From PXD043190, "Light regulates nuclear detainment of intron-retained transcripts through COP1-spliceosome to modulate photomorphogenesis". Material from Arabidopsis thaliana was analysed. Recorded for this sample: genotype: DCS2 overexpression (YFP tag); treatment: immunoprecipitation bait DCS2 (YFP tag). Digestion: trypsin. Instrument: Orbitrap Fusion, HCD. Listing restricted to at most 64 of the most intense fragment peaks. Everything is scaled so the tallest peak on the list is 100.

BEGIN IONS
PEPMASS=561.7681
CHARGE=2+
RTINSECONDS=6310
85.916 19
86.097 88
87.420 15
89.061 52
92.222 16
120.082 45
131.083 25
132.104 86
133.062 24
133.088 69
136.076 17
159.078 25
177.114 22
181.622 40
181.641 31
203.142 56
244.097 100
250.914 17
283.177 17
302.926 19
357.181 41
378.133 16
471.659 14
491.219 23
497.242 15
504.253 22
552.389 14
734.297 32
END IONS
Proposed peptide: DQLFDDVSAL [confident]
Chemical formula: C49H75N11O19
Calculated mass: 1121.5241 Da
Explained intensity: 55%
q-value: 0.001
Source protein: Sterol 14-demethylase (CYP51G1, Q9SAA9)
Assignments: {"132.10": "y1", "203.14": "y2", "244.10": "b2", "357.18": "b3", "504.25": "b4", "131.08": "internal SA-CO", "159.08": "internal SA", "378.13": "internal FDD", "491.22": "internal LFDD", "86.10": "imm L/I", "120.08": "imm F"}